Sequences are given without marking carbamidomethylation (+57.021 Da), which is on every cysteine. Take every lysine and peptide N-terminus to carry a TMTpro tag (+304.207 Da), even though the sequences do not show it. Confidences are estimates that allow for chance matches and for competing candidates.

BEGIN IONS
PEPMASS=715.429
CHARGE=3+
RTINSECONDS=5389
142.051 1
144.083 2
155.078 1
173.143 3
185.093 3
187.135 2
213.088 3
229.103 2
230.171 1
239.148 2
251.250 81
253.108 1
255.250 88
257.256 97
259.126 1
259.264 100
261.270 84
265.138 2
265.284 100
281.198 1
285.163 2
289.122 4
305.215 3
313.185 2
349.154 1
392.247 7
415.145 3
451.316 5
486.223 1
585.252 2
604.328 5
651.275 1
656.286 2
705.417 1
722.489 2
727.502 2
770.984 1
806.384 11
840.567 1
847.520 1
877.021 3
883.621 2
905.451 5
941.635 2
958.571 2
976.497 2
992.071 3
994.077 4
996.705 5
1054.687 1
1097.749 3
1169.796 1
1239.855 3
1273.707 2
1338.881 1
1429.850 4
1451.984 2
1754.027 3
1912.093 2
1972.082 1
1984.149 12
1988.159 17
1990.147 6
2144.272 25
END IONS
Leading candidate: SPDSDVAATLKK (90%)
Mods: only the fixed ones
Formula: C76[13C]21H165N17[15N]6O29
Monoisotopic mass: 2143.2670 Da
Bonds covered: 9 of 11
Measured neutral mass: 2143.265 Da
Residues whose order the peaks leave open: P2-D3, S4-D5
Marked peaks: 451.316 is y1; 883.621 is y2; 996.705 is y3; 1097.749 is y4; 1338.881 is y7; 770.984 is y9++; 877.021 is y11++; 392.247 is b1; 604.328 is b3; 806.384 is b5; 905.451 is b6; 976.497 is b7; 2144.272 is precursor; 305.215 is cleaved tag

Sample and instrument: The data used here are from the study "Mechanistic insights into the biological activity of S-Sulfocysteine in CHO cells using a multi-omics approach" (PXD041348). Organism of origin: Cricetulus griseus. Experimental condition: run type: fraction series; strain: CHO-K1 GS; material: cells; extract: tryptic peptides, high pH reversed-phase fraction; fraction: fraction 3. Digestion: trypsin. MS instrument: timsTOF Pro.